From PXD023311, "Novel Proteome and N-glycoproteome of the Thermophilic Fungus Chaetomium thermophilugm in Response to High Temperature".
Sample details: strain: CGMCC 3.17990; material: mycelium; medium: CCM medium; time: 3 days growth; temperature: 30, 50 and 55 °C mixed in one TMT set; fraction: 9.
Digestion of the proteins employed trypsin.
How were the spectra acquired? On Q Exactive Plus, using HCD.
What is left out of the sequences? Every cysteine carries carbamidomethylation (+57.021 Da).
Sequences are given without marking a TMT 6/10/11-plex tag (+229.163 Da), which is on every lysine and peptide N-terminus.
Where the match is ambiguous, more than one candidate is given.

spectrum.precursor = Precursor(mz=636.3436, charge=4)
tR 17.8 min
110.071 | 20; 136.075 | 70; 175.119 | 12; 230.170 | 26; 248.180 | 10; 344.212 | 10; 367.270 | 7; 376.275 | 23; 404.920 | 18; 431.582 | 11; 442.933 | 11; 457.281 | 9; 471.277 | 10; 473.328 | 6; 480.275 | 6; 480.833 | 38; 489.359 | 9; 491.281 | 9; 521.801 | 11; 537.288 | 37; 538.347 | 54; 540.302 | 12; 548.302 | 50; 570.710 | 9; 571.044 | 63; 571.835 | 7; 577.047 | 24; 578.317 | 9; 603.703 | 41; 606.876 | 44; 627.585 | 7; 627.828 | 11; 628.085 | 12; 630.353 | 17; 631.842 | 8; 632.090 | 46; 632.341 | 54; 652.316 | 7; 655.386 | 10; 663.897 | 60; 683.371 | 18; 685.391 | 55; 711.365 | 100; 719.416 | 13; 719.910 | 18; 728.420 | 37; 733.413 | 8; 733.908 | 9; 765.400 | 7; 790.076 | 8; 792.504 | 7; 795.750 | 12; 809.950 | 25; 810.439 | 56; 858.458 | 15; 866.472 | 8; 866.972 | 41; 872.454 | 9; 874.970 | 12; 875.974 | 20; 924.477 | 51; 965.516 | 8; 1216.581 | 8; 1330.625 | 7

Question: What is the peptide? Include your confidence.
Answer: NFGYVNYENHDNLKK
Estimated probability: 0.99
Next best: n/a

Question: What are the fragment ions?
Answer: 110.071 is imm H; 136.075 is imm Y; 230.170 is cleaved tag; 344.212 is b1; 367.270 is y2 2+; 376.275 is y1; 404.920 is y6 3+; 442.933 is y7 3+; 480.833 is y4 2+; 491.281 is b2; 538.347 is y5 2+; 540.302 is y9 3+; 548.302 is b3; 578.317 is y10 3+; 606.876 is y6 2+; 631.842 is precursor-H2O 4+; 632.090 is precursor-NH3 4+; 632.341 is precursor-NH3 4+ isotope; 655.386 is y7-NH3 2+; 663.897 is y7 2+; 683.371 is a4; 711.365 is b4; 719.416 is y8-H2O 2+; 719.910 is y8-NH3 2+; 728.420 is y8 2+; 809.950 is y9 2+; 810.439 is b5; 858.458 is y10-NH3 2+; 866.972 is y10 2+; 924.477 is b6; 1216.581 is b8; 1330.625 is b9

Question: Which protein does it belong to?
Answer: Probable 26S proteasome regulatory subunit p27 (CTHT_0053980, G0SBL2, Chaetomium thermophilum), residues 174 to 188.

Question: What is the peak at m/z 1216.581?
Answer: The ion b8 gives the peak at m/z 1216.581; it corresponds to the first 8 residues (NFGYVNYE), charge 1+.